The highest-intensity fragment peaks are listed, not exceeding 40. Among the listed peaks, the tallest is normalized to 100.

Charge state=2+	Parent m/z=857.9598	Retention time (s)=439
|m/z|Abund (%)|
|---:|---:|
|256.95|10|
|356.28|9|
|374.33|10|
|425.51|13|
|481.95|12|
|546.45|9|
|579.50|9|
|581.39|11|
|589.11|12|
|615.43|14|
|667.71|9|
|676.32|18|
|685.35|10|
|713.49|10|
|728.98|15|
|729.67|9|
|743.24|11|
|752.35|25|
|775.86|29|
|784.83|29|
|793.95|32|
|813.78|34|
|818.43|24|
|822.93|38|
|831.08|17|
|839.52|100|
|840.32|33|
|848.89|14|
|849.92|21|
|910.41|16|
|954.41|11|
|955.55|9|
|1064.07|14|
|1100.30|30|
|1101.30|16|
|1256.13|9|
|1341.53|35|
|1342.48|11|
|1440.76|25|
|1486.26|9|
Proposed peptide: KTGSPGSPGAGGVQSTAKK, 99%
Modifications: none
Monoisotopic mass: 1713.9010 Da
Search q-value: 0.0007
Protein match: Cytoplasmic dynein 1 light intermediate chain 2 (DYNC1LI2, O43237)
Residues: 440-458
Measured neutral mass: 1713.905 Da
Order not fixed by the main ion series: T2-S4, P5-S7, P8-G11, V13-T16
Fragment matches:
- 356.28: b4-H2O
- 374.33: b4
- 615.43: b7
- 685.35: b16++
- 743.24: y17++ or y7-H2O
- 752.35: b9-NH3
- 784.83: b18++ or y18-H2O++
- 793.95: y18++
- 818.43: y8
- 848.89: parent-H2O++
- 954.41: b12
- 1100.30: y12
- 1101.30: y12 iso1
- 1341.53: y15
- 1342.48: y15 iso1
- 1440.76: b17

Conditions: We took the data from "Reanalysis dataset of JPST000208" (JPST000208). The sample comes from Homo sapiens. Conditions of this sample: material: cultured cells; health: colorectal cancer; mixed cell lines: SW480 (non-metastatic) and SW620 (metastatic). Enzyme used for proteolysis: trypsin. Data acquired on LTQ Orbitrap Velos. The fragment scans are low resolution (about ±0.5 m/z).